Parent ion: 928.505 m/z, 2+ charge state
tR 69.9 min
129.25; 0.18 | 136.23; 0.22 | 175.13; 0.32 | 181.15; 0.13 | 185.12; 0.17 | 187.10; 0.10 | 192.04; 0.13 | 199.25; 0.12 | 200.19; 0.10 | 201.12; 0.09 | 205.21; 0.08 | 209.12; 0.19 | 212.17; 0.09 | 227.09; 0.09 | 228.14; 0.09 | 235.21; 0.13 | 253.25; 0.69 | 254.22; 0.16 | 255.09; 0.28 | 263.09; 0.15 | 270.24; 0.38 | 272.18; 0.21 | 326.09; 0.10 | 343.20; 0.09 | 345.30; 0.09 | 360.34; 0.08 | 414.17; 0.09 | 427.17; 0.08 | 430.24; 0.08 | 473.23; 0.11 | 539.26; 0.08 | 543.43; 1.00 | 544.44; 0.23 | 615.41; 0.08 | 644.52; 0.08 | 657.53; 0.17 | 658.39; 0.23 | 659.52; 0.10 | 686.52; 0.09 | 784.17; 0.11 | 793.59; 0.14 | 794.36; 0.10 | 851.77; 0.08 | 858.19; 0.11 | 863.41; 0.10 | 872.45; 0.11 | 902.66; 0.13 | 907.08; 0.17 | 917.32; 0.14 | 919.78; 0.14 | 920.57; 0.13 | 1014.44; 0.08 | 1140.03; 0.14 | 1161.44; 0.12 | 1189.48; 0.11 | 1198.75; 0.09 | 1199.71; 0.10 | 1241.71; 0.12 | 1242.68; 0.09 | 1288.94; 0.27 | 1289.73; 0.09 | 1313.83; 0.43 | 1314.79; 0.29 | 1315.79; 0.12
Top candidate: LRPTFGAVNLEDISAPR 0.99
Chemical formula: C82H134N24O25; Theoretical neutral mass: 1854.9952 Da; Explained intensity: 47%; Bonds covered: 9 of 16
What each peak is: 175.13 y1, 253.25 b2-NH3, 270.24 b2, 272.18 y2, 343.20 y3, 430.24 y4, 543.43 y5, 544.44 y5 13C, 615.41 b5, 644.52 a6, 657.53 b12²⁺, 658.39 y6, 659.52 y6 13C, 919.78 p-H2O²⁺, 1014.44 y9, 1198.75 b11, 1241.71 y12, 1242.68 y12 13C, 1313.83 b12, 1314.79 b12 13C

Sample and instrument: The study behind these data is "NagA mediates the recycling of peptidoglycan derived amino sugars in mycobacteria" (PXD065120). The sample under study is from Mycolicibacterium smegmatis. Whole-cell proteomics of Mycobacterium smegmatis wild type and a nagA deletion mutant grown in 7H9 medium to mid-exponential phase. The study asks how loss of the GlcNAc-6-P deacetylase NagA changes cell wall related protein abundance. Experimental condition: material: whole cells; medium: Middlebrook 7H9; time: mid-exponential phase (OD600 0.8); genotype: wild type. Protease for the digest: trypsin. Mass spectrometer: Orbitrap Fusion. Expect fragment mass errors of up to 0.5 m/z.